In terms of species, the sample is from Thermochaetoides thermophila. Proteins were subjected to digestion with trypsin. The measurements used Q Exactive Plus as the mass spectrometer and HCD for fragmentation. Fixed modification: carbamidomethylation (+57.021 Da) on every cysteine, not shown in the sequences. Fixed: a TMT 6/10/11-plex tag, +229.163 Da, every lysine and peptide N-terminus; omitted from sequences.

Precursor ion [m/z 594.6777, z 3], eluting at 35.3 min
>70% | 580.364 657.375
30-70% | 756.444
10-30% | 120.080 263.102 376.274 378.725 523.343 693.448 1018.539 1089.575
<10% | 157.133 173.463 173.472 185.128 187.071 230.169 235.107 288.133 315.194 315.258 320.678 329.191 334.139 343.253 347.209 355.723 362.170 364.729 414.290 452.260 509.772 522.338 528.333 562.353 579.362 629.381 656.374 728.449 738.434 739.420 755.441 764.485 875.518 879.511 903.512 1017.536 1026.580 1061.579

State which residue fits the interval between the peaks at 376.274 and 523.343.
The spacing of 147.069 matches phenylalanine (F), whose residue mass is 147.068.

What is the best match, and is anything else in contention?
IANEVFDALGFK
Estimated confidence: 0.99

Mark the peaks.
376.274 = y1+; 523.343 = y2+; 580.364 = y3+; 693.448 = y4+; 764.485 = y5+; 879.511 = y6+; 1026.580 = y7+; 343.253 = b1+; 414.290 = b2+; 528.333 = b3+; 657.375 = b4+; 756.444 = b5+; 903.512 = b6+; 1018.539 = b7+; 1089.575 = b8+; 562.353 = y3-H2O+; 738.434 = b5-H2O+; 739.420 = b5-NH3+; 315.258 = a1+; 629.381 = a4+; 728.449 = a5+; 875.518 = a6+; 1061.579 = a8+; 157.133 = int. AL-CO; 185.128 = int. AL; 187.071 = int. DA; 235.107 = int. FD-CO; 263.102 = int. FD; 334.139 = int. FDA; 362.170 = int. VFD; 120.080 = immonium F; 230.169 = tag ion